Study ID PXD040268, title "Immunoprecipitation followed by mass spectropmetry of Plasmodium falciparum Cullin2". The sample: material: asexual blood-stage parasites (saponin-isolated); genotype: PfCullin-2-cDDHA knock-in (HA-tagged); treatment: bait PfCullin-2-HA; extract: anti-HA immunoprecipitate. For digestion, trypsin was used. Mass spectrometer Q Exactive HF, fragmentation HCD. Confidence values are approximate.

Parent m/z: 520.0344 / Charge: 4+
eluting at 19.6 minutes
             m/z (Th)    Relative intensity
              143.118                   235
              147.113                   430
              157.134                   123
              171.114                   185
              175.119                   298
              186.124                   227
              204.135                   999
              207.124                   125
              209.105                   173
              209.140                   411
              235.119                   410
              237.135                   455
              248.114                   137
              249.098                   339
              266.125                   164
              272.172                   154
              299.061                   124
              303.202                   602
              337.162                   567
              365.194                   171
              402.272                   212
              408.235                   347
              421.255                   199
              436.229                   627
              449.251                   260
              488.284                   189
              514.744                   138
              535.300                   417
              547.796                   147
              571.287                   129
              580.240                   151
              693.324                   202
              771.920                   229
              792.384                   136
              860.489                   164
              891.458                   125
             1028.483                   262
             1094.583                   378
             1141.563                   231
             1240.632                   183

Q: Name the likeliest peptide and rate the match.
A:
  VAQHVPTLHPHSEELVVGK, 99%

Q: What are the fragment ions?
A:
  143.118 a2
  147.113 y1
  171.114 b2
  186.124 y2-H2O
  204.135 y2
  207.124 int HP-CO
  209.140 int HV-CO
  235.119 int HP
  237.135 int HV
  266.125 int QH
  303.202 y3
  337.162 int AQH
  365.194 int QHV
  402.272 y4
  408.235 a4
  436.229 b4
  449.251 int PTLH
  535.300 b5
  547.796 y10^2
  580.240 int PHSEE
  693.324 int PHSEEL
  771.920 y14^2
  1094.583 y10

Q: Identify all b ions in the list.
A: b2, b4 and b5.

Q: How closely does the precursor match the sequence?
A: Theory gives m/z 520.0352; the error is then -1.5 ppm.